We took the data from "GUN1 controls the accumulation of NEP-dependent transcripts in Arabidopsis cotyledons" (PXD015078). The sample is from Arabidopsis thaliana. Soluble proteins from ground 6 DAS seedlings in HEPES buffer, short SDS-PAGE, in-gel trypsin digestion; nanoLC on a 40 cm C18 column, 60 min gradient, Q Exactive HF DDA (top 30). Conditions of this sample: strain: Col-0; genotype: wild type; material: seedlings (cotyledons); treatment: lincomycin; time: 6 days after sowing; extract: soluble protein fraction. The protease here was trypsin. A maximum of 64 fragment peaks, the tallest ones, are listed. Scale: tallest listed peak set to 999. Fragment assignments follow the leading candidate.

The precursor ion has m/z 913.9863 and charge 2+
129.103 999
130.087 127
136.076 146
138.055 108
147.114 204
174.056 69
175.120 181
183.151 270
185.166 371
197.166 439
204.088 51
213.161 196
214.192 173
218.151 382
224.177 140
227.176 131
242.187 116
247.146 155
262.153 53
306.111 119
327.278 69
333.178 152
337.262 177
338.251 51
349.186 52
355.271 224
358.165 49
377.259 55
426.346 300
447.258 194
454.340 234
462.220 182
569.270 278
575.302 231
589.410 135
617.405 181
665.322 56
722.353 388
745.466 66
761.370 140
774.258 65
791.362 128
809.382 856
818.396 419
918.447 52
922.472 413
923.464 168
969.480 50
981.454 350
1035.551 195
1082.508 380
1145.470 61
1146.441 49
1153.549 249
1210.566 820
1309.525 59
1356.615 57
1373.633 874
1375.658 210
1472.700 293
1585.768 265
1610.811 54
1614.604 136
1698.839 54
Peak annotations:
- 147.114: y1 +K
- 218.151: y2 +A
- 333.178: y3 +D
- 462.220: y4 +E
- 575.302: y5 +L
- 761.370: y7 +GE
- 818.396: y8 +G
- 981.454: y9 +Y
- 1082.508: y10 +T
- 1153.549: y11 +A
- 1210.566: y12 +G
- 1373.633: y13 +Y
- 1472.700: y14 +V
- 1585.768: y15 +L
- 1698.839: y16 +I
- 242.187: b2 +KI
- 355.271: b3 +L
- 454.340: b4 +V
- 617.405: b5 +Y
- 745.466: b7 +GA
- 129.103: y1-18
- 130.087: y1-17
- 1356.615: y13-17
- 224.177: b2-18
- 337.262: b3-18
- 214.192: a2
- 327.278: a3
- 426.346: a4
- 589.410: a5
- 185.166: internal LV-28
- 213.161: internal LV
- 227.176: internal IL
- 358.165: internal LED
- 136.076: imm Y
Proposed peptides:
1. KILVYGATYGGELEDAK	99%
Formula: C83H131N19O27 | Monoisotopic mass: 1825.9462 Da | Precursor error: +6.5 ppm | Bond coverage: 15 of 16 | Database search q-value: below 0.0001